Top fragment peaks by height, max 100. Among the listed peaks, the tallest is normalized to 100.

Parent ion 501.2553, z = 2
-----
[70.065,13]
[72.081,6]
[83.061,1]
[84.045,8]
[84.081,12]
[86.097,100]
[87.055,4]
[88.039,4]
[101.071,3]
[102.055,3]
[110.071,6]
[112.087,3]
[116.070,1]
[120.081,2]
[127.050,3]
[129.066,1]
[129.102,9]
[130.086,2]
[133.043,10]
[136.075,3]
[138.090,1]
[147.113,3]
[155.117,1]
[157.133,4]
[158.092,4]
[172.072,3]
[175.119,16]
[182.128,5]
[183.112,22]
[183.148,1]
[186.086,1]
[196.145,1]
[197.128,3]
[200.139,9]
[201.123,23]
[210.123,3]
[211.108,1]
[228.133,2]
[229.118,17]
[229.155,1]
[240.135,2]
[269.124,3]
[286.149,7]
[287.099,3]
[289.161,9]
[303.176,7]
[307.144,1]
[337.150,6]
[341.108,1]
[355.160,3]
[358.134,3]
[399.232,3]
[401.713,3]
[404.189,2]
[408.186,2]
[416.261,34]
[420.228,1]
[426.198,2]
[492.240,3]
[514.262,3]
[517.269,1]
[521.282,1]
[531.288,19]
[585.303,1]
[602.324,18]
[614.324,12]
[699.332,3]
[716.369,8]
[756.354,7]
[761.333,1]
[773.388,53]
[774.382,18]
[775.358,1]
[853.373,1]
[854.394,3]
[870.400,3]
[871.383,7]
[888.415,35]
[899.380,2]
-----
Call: LDGNADLQR [99%]
Elemental formula: C40H68N14O16
Monoisotopic mass: 1000.4938 Da
Cleavages seen: 8 of 8
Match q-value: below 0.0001
Annotated peaks: L/I immonium (86.097), y7 (773.388), y8 (888.415), y3 (416.261), a2 (201.123), y4 (531.288), y5 (602.324), b2 (229.118), y1 (175.119), Q-NH3 immonium (84.045), y6 (716.369), y2 (303.176), y2-NH3 (286.149), y7-NH3 (756.354), y8-NH3 (871.383), D immonium (88.039), N immonium (87.055), y1-NH3 (158.092), Q immonium (101.071), internal-GN (172.072), internal-DGNA (358.134), y8-H2O (870.400), y4-NH3 (514.262), b7 (699.332), internal-DGN (287.099), y3-NH3 (399.232), R-NH3 immonium (112.087), b2-H2O (211.108), internal-NA (186.086), y5-NH3 (585.303)

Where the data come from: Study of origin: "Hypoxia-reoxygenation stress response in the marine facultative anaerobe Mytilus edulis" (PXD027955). Organism of origin: Mytilus edulis. Conditions of this sample: material: digestive gland mitochondria; extract: phosphoprotein enrichment; treatment: hypoxia-reoxygenation (10 min anoxia, 15 min reoxygenation). Proteins were digested with trypsin. What were the spectra measured on? Q Exactive.